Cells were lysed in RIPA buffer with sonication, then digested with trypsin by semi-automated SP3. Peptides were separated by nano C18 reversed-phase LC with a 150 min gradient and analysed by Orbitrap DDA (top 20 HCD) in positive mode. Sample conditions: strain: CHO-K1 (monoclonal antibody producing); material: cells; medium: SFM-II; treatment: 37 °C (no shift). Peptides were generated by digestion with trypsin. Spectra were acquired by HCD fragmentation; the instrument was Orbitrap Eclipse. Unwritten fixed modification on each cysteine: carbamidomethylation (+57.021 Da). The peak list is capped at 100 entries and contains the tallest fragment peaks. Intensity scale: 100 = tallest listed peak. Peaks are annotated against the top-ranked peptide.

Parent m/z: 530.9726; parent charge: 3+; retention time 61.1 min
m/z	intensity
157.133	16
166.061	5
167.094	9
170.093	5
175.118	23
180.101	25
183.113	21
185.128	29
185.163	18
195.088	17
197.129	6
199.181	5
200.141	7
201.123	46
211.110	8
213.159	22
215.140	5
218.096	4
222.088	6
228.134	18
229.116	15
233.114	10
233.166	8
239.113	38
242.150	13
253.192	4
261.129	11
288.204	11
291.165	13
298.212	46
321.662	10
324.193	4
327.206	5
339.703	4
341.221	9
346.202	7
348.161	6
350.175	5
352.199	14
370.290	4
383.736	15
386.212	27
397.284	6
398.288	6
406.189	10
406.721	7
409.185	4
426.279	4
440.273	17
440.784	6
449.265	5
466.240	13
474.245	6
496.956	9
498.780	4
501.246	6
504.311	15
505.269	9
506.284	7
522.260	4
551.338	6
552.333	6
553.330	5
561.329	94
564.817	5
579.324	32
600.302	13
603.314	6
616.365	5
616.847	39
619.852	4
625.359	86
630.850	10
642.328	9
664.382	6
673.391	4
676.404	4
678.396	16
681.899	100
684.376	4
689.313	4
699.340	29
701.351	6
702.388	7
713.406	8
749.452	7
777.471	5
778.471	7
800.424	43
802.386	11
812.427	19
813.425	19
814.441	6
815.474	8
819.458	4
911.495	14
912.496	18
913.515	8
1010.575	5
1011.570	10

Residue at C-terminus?
That is arginine (R).

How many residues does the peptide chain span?
It has 14 residues.

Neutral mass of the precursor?
With 1.00728 as the proton mass, (m/z − 1.00728) × 3 = 1589.896 Da.

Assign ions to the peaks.
ion	m/z
y1	175.12
a2	201.12
b2-H2O	211.11
b2	229.12
b3-H2O	324.19
y7^2	383.74
y8^2	440.27
y9^2	504.31
y10^2	561.33
y11-NH3^2	616.85
y11^2	625.36
b12-H2O^2	664.38
b12^2	673.39
y12^2	681.90

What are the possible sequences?
EVLQNQLGIRPPAR - 99%